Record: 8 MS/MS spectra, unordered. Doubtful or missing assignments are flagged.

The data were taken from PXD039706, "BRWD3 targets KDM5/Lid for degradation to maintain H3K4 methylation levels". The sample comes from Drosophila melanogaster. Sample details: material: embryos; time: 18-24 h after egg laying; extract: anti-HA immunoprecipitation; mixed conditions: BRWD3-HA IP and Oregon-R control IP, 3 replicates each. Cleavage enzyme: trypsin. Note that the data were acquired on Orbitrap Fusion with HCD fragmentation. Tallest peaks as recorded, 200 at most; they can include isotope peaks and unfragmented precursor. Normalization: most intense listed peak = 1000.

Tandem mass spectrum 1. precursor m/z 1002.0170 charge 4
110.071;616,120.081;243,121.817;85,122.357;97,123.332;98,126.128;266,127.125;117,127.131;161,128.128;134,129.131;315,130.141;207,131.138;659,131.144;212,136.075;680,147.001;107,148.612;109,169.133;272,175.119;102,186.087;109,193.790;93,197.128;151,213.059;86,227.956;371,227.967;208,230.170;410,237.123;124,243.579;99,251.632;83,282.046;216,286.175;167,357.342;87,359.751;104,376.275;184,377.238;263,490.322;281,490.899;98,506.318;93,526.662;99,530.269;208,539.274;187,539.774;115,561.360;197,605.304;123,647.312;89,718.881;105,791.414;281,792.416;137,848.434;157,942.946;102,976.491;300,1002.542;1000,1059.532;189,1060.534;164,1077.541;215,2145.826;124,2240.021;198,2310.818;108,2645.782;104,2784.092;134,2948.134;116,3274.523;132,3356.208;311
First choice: [+229.1629]-FIADDGQTYQVNYIADK[+229.1629]N[+0.9840]GFQPEGAHLPVAPVA
Match probability: 65%
Lower-ranked matches: [+229.1629]-FIADDGQTYQVN[+0.9840]YIADK[+229.1629]NGFQPEGAHLPVAPVA - 15%
Identified fragments (best match): y3 (286.175) | b1 (377.238) | b2 (490.322) | b3 (561.360) | b5 (791.414) | b6 (848.434) | b7 (976.491) | b8 (1077.541) | b8-H2O (1059.532) | PEGAHL internal (605.304) | H immonium (110.071) | F immonium (120.081) | Y immonium (136.075) | whole tag (230.170) | reporter (126.128) | reporter (127.125) | reporter (127.131) | reporter (128.128) | reporter (129.131) | reporter (130.141) | reporter (131.138) | reporter (131.144) | b5 isotope (792.416) | b8-H2O isotope (1060.534)

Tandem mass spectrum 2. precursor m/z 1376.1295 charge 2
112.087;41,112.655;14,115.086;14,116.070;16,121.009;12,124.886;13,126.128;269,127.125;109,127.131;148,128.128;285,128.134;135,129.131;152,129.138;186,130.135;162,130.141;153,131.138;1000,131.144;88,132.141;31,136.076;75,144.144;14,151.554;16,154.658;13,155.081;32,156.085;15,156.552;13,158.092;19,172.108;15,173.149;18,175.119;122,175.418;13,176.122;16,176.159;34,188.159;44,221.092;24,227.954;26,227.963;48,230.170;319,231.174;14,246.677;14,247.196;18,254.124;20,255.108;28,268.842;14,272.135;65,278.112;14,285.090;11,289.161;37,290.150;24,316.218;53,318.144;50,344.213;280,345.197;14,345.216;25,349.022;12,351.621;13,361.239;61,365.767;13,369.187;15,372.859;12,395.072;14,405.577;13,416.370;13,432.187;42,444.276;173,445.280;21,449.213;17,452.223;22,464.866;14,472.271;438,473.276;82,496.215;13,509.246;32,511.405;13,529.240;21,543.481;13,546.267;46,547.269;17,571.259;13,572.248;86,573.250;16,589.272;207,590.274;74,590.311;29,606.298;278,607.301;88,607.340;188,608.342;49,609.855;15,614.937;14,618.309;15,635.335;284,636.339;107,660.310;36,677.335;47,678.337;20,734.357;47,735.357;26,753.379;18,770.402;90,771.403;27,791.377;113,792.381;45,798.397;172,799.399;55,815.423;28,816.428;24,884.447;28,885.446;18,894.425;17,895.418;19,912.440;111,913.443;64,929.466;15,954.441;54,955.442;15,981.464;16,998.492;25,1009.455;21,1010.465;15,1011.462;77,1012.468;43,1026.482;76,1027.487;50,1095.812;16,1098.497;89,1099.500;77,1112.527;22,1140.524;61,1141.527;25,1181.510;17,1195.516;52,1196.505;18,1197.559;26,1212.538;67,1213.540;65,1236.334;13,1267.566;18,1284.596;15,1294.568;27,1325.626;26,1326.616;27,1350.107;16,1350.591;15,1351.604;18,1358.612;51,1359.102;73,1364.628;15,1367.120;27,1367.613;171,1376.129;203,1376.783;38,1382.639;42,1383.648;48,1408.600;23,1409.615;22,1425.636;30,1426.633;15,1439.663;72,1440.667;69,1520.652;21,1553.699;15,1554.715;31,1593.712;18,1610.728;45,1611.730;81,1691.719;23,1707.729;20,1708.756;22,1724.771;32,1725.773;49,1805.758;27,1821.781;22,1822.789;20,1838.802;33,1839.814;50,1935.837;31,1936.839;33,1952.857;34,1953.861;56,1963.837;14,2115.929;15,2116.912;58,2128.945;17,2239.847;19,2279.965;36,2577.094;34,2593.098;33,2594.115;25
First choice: [+229.1629]-NQYYNNNGNGGINSGYGGAPGYNR with an M+1 precursor
Match probability: 99%
Species: Drosophila melanogaster
Identified fragments: y1 (175.119) | y2 (289.161) | y3 (452.223) | y4 (509.246) | y5 (606.298) | y6 (677.335) | y7 (734.357) | y8 (791.377) | y9 (954.441) | y10 (1011.462) | y11 (1098.497) | y12 (1212.538) | y13 (1325.626) | y14 (1382.639) | y15 (1439.663) | y16 (1553.699) | y17 (1610.728) | y18 (1724.771) | y19 (1838.802) | y20 (1952.857) | y21 (2115.929) | b1 (344.213) | b2 (472.271) | b3 (635.335) | b4 (798.397) | b5 (912.440) | b6 (1026.482) | b7 (1140.524) | b11 (1425.636) | y1-NH3 (158.092) | y2-NH3 (272.135) | y5-NH3 (589.272) | y6-NH3 (660.310) | y12-NH3 (1195.516) | y14-H2O (1364.628) | y17-NH3 (1593.712) | y19-NH3 (1821.781) | y20-NH3 (1935.837) | b3-NH3 (618.309) | b5-H2O (894.425) | b5-NH3 (895.418) | b6-NH3 (1009.455) | b9-NH3 (1294.568) | b10-H2O (1350.591) | b11-NH3 (1408.600) | a1 (316.218) | a2 (444.276) | a3 (607.340) | a4 (770.402) | a5 (884.447) | a6 (998.492) | a7 (1112.527) | precursor-NH3++ (1367.120) | PG internal (155.081) | GY internal (221.092) | YN internal (278.112) | PGY internal (318.144) | PGYN internal (432.187) | R-NH3 immonium (112.087) | Y immonium (136.076) | whole tag (230.170) | reporter (126.128) | reporter (127.125) | reporter (127.131) | reporter (128.128) | reporter (128.134) | reporter (129.131) | reporter (129.138) | reporter (130.135) | reporter (130.141) | reporter (131.138) | reporter (131.144) | reporter isotope (132.141) | y1 isotope (176.122) | whole tag isotope (231.174) | b1 isotope (345.216) | a2 isotope (445.280) | b2 isotope (473.276) | y5-NH3 isotope (590.274) | y5 isotope (607.301) | a3 isotope (608.342) | b3 isotope (636.339) | y6 isotope (678.337) | y7 isotope (735.357) | a4 isotope (771.403) | y8 isotope (792.381) | b4 isotope (799.399) | a5 isotope (885.446) | b5 isotope (913.443) | y9 isotope (955.442) | b6-NH3 isotope (1010.465) | y10 isotope (1012.468) | b6 isotope (1027.487) | y11 isotope (1099.500) | b7 isotope (1141.527) | y12 isotope (1213.540) | b10-H2O isotope (1351.604) | precursor-NH3++ isotope (1367.613) | y14 isotope (1383.648) | b11-NH3 isotope (1409.615) | b11 isotope (1426.633) | y15 isotope (1440.667) | y16 isotope (1554.715) | y17 isotope (1611.730) | y18 isotope (1725.773) | y19-NH3 isotope (1822.789) | y19 isotope (1839.814) | y20-NH3 isotope (1936.839) | y20 isotope (1953.861)

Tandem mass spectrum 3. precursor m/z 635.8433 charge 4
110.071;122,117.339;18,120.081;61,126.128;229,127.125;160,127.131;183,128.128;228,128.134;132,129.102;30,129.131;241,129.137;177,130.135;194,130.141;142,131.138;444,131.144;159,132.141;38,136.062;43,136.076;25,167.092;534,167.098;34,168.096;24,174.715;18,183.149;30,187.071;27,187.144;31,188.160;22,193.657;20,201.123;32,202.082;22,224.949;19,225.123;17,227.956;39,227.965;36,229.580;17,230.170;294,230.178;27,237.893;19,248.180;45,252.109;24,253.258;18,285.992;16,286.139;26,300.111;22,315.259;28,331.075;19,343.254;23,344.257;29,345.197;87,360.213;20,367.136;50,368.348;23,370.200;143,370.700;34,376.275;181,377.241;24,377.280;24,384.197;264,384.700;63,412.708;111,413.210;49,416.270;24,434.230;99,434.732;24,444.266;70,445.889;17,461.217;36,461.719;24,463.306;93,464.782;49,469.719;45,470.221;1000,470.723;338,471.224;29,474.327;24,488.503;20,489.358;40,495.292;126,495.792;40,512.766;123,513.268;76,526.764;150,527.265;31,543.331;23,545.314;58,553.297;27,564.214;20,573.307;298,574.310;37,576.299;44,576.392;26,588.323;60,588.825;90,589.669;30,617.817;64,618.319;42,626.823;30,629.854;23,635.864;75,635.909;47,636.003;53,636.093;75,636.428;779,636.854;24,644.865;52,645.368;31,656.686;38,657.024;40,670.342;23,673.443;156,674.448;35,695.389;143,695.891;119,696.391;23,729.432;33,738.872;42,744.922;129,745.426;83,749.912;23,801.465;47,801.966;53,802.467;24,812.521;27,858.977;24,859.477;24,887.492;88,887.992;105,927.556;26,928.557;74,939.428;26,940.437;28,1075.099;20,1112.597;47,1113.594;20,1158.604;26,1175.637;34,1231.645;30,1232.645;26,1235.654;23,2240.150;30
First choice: [+229.1629]-DVEH[+57.0215]GDIVTIGEC[+57.0215]RPLSK[+229.1629]
Match probability: 75%
Identified fragments: y1 (376.275) | y2 (463.306) | y3 (576.392) | y4 (673.443) | y6++ (495.292) | y8 (1175.637) | y8++ (588.323) | y9++ (644.865) | y10++ (695.389) | y11++ (744.922) | y12++ (801.465) | y13++ (858.977) | y14++ (887.492) | y15+++ (656.686) | b1 (345.197) | b2 (444.266) | b3 (573.307) | b4++ (384.197) | b5++ (412.708) | b6 (939.428) | b6++ (470.221) | b7++ (526.764) | b8++ (576.299) | b9++ (626.823) | y5-NH3 (812.521) | y8-NH3 (1158.604) | b6-H2O++ (461.217) | b9-H2O++ (617.817) | a2 (416.270) | a3 (545.314) | GE internal (187.071) | VT internal (201.123) | H[+57.0215]G internal (252.109) | GDI internal (286.139) | H[+57.0215]GD internal (367.136) | H immonium (110.071) | whole tag (230.170) | reporter (126.128) | reporter (127.125) | reporter (127.131) | reporter (128.128) | reporter (128.134) | reporter (129.131) | reporter (129.137) | reporter (130.135) | reporter (130.141) | reporter (131.138) | reporter (131.144) | reporter isotope (132.141) | y1 isotope (377.280) | b4++ isotope (384.700) | b5++ isotope (413.210) | b6-H2O++ isotope (461.719) | b6++ isotope (470.723) | b6++ 2nd isotope (471.224) | y6++ isotope (495.792) | b7++ isotope (527.265) | b3 isotope (574.310) | b9-H2O++ isotope (618.319) | y9++ isotope (645.368) | y15+++ isotope (657.024) | y4 isotope (674.448) | y10++ isotope (695.891) | y10++ 2nd isotope (696.391) | y11++ isotope (745.426) | y12++ isotope (801.966) | y12++ 2nd isotope (802.467) | y13++ isotope (859.477) | y14++ isotope (887.992) | b6 isotope (940.437)

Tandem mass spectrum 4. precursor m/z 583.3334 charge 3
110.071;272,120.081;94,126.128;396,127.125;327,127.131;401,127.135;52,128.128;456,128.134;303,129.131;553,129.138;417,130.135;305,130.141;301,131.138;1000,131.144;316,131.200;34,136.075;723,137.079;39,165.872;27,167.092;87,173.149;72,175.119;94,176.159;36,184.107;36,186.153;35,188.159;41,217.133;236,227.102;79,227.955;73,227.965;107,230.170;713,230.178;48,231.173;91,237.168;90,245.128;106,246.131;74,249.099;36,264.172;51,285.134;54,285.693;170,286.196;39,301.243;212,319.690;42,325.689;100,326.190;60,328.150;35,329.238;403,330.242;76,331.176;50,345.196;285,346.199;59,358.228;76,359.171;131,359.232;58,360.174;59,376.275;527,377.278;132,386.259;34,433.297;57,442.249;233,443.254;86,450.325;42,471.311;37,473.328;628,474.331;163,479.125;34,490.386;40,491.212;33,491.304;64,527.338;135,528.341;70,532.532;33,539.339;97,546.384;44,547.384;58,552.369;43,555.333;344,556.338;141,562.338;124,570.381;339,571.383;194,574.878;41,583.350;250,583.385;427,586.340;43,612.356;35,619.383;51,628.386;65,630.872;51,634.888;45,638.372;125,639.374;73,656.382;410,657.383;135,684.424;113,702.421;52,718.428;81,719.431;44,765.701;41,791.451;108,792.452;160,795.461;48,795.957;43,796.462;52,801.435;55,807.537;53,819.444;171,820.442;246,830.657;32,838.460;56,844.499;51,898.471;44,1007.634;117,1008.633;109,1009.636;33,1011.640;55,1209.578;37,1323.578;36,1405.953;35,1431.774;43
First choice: [+229.1629]-VPETYPFNPPK[+229.1629] with an M+1 precursor
Match probability: 99%
Species: Drosophila melanogaster
Identified fragments: y1 (376.275) | y2 (473.328) | y2++ (237.168) | y3 (570.381) | y3++ (285.693) | y4 (684.424) | b1 (329.238) | b3 (555.333) | b4 (656.382) | b5 (819.444) | y3-H2O (552.369) | b4-H2O (638.372) | b5-H2O (801.435) | a1 (301.243) | a3 (527.338) | a4 (628.386) | a5 (791.451) | PF-CO internal (217.133) | PE internal (227.102) | PF internal (245.128) | PET internal (328.150) | PFN internal (359.171) | PETY internal (491.212) | F immonium (120.081) | Y immonium (136.075) | whole tag (230.170) | reporter (126.128) | reporter (127.125) | reporter (127.131) | reporter (127.135) | reporter (128.128) | reporter (128.134) | reporter (129.131) | reporter (129.138) | reporter (130.135) | reporter (130.141) | reporter (131.138) | reporter (131.144) | Y immonium isotope (137.079) | whole tag isotope (231.173) | y3++ isotope (286.196) | b1 isotope (330.242) | PFN internal isotope (360.174) | y1 isotope (377.278) | y2 isotope (474.331) | a3 isotope (528.341) | b3 isotope (556.338) | y3 isotope (571.383) | b4-H2O isotope (639.374) | b4 isotope (657.383) | a5 isotope (792.452) | b5 isotope (820.442)

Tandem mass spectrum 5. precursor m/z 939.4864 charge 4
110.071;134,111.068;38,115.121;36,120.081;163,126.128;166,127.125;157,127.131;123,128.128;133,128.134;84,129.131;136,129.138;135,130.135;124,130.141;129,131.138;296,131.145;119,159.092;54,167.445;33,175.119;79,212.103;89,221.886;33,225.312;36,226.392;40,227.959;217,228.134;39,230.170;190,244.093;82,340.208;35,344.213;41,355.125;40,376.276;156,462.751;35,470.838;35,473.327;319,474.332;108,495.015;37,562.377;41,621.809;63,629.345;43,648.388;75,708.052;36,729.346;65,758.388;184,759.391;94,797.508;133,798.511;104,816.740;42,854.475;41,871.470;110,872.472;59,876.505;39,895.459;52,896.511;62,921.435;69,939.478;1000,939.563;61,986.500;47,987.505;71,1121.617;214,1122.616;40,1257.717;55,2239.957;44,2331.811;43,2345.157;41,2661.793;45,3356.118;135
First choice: [+229.1629]-NVGEEIDQQLLEC[+57.0215]GNLNLEHC[+57.0215]FLPNLPK[+229.1629] with an M+3 precursor
Match probability: 80%
Lower-ranked matches: [+229.1629]-NVGEEIDQQLLEC[+57.0215]GNLN[+0.9840]LEHC[+57.0215]FLPNLPK[+229.1629] with an M+2 precursor - 5%; [+229.1629]-NVGEEIDQQLLEC[+57.0215]GN[+0.9840]LNLEHC[+57.0215]FLPNLPK[+229.1629] with an M+2 precursor - 5%
Species: Drosophila melanogaster
Identified fragments (best match): y1 (376.276) | y2 (473.327) | y5 (797.508) | b1 (344.213) | b4 (629.345) | b5 (758.388) | b6 (871.470) | b7 (986.500) | H immonium (110.071) | F immonium (120.081) | whole tag (230.170) | reporter (126.128) | reporter (127.125) | reporter (127.131) | reporter (128.128) | reporter (128.134) | reporter (129.131) | reporter (129.138) | reporter (130.135) | reporter (130.141) | reporter (131.138) | reporter (131.145) | y2 isotope (474.332) | b5 isotope (759.391) | y5 isotope (798.511) | b6 isotope (872.472) | b7 isotope (987.505)

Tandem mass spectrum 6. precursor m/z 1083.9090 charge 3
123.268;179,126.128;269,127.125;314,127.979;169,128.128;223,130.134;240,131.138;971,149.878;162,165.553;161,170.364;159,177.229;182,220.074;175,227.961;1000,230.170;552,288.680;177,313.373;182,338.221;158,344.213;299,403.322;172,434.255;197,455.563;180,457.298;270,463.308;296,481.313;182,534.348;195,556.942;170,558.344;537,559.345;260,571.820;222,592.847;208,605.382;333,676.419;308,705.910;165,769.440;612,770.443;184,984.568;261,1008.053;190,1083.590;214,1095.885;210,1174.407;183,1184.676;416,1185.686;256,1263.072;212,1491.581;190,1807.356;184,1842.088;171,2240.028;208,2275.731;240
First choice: [+229.1629]-NITPNPYNDQTFISQTPSGGPLAAASK[+229.1629] with an M+2 precursor
Match probability: 90%
Identified fragments: y2 (463.308) | y3 (534.348) | y4 (605.382) | y5 (676.419) | y11 (1184.676) | y11++ (592.847) | b1 (344.213) | b2 (457.298) | b3 (558.344) | b5 (769.440) | whole tag (230.170) | reporter (126.128) | reporter (127.125) | reporter (128.128) | reporter (130.134) | reporter (131.138) | b3 isotope (559.345) | b5 isotope (770.443) | y11 isotope (1185.686)

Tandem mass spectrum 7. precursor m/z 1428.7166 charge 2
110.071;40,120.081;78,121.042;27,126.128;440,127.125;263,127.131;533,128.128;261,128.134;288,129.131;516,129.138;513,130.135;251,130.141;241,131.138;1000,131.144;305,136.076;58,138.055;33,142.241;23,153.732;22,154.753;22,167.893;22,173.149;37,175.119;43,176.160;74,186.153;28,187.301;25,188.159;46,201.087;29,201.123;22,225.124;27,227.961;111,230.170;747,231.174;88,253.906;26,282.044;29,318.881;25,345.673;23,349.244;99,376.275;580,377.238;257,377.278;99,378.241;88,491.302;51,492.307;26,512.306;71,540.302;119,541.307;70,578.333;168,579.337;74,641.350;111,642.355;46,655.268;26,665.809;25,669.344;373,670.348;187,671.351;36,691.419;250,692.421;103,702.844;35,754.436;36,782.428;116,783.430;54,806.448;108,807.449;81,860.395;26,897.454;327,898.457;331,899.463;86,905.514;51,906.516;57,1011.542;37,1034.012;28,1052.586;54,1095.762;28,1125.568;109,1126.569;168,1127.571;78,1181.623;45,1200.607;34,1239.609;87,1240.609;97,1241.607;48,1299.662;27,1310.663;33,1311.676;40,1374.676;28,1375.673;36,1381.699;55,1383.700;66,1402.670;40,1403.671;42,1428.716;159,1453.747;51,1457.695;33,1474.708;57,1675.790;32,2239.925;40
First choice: [+229.1629]-FYEIDLDNYAAEEFVDLSDK[+229.1629] with an M+2 precursor
Match probability: 98%
Species: Drosophila melanogaster
Identified fragments: y1 (376.275) | y2 (491.302) | y3 (578.333) | y4 (691.419) | y5 (806.448) | y6 (905.514) | y7 (1052.586) | y8 (1181.623) | y9 (1310.663) | y10 (1381.699) | b1 (377.238) | b2 (540.302) | b3 (669.344) | b4 (782.428) | b5 (897.454) | b7 (1125.568) | b8 (1239.609) | b9 (1402.670) | a1 (349.244) | a2 (512.306) | a3 (641.350) | a4 (754.436) | a9 (1374.676) | AE internal (201.087) | LS internal (201.123) | F immonium (120.081) | Y immonium (136.076) | whole tag (230.170) | reporter (126.128) | reporter (127.125) | reporter (127.131) | reporter (128.128) | reporter (128.134) | reporter (129.131) | reporter (129.138) | reporter (130.135) | reporter (130.141) | reporter (131.138) | reporter (131.144) | whole tag isotope (231.174) | y1 isotope (377.278) | b1 isotope (378.241) | y2 isotope (492.307) | b2 isotope (541.307) | y3 isotope (579.337) | a3 isotope (642.355) | b3 isotope (670.348) | b3 2nd isotope (671.351) | y4 isotope (692.421) | b4 isotope (783.430) | y5 isotope (807.449) | b5 isotope (898.457) | b5 2nd isotope (899.463) | y6 isotope (906.516) | b7 isotope (1126.569) | b7 2nd isotope (1127.571) | b8 isotope (1240.609) | b8 2nd isotope (1241.607) | y9 isotope (1311.676) | a9 isotope (1375.673) | b9 isotope (1403.671)

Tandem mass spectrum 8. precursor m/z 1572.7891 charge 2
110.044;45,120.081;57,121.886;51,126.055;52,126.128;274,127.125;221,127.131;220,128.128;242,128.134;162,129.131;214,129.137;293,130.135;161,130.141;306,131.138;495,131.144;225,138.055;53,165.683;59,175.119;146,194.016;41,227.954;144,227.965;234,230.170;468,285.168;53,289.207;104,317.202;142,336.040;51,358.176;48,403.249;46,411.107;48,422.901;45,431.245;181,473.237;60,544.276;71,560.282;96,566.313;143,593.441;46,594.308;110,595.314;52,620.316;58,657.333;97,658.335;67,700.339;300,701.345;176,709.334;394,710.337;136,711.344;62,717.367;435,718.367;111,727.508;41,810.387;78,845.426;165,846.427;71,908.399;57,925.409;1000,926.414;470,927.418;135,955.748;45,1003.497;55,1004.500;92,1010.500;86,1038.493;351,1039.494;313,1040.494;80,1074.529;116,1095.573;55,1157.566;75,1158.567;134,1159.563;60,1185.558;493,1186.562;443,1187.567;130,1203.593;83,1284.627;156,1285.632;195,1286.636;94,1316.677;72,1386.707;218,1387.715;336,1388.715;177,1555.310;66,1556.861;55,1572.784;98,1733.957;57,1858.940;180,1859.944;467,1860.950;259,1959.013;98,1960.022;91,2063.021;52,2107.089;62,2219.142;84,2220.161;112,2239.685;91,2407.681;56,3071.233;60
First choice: [+229.1629]-SNYDTDLFVPLFDAIQAGTGAPPYQGR with an M+2 precursor
Match probability: 70%
Lower-ranked matches: [+229.1629]-SNYDTDLFVPLFDAIQ[+0.9840]AGTGAPPYQGR with an M+1 precursor - 30%
Identified fragments (best match): y1 (175.119) | y5 (620.316) | y6 (717.367) | y8 (845.426) | y10 (1003.497) | y11 (1074.529) | y14 (1386.707) | y18 (1858.940) | b1 (317.202) | b2 (431.245) | b3 (594.308) | b4 (709.334) | b5 (810.387) | b6 (925.409) | b7 (1038.493) | b8 (1185.558) | b9 (1284.627) | y6-NH3 (700.339) | a1 (289.207) | a2 (403.249) | a3 (566.313) | a7 (1010.500) | a8 (1157.566) | PPY internal (358.176) | PLFD internal (473.237) | PLFDA internal (544.276) | F immonium (120.081) | whole tag (230.170) | reporter (126.128) | reporter (127.125) | reporter (127.131) | reporter (128.128) | reporter (128.134) | reporter (129.131) | reporter (129.137) | reporter (130.135) | reporter (130.141) | reporter (131.138) | reporter (131.144) | b3 isotope (595.314) | y6-NH3 isotope (701.345) | b4 isotope (710.337) | b4 2nd isotope (711.344) | y6 isotope (718.367) | y8 isotope (846.427) | b6 isotope (926.414) | b6 2nd isotope (927.418) | y10 isotope (1004.500) | b7 isotope (1039.494) | b7 2nd isotope (1040.494) | a8 isotope (1158.567) | a8 2nd isotope (1159.563) | b8 isotope (1186.562) | b8 2nd isotope (1187.567) | b9 isotope (1285.632) | b9 2nd isotope (1286.636) | y14 isotope (1387.715) | y14 2nd isotope (1388.715) | y18 isotope (1859.944) | y18 2nd isotope (1860.950)